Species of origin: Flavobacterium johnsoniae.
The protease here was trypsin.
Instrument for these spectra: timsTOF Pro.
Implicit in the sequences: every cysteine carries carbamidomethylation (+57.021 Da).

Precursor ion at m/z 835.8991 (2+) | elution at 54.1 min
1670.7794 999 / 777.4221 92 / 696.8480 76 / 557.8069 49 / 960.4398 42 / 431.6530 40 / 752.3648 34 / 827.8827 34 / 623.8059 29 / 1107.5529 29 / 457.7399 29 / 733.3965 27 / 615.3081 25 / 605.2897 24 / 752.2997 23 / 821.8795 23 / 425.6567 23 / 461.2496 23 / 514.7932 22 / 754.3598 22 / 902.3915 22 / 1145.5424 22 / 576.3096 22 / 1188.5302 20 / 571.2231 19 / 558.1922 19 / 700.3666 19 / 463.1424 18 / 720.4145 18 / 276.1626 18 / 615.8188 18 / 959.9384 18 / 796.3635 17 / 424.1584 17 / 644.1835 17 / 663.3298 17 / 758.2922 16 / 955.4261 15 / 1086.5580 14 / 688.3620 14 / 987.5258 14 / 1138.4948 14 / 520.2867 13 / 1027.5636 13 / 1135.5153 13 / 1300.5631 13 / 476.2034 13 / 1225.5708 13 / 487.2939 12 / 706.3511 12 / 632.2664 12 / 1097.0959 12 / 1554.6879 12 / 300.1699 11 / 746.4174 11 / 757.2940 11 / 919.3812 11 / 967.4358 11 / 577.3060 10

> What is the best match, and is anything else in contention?
  YDYN(+0.98)SIHGSIFTPR - high

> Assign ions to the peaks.
520.2867: y4
720.4145: y6
777.4221: y7
457.7399: y8^2
1027.5636: y9
557.8069: y10^2
615.3081: y11^2
696.8480: y12^2
754.3598: y13^2
757.2940: b6
476.2034: b8^2
424.1584: b3-H2O
1670.7794: prec

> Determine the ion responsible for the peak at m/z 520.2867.
m/z 520.2867 is identified as y4, representing the last 4 residues (FTPR), charge 1+.

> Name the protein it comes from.
TonB-dependent receptor (BKM63_05710, A0A1J7CLE5), residues 454 to 467; it is shared, with other genes numbering 1.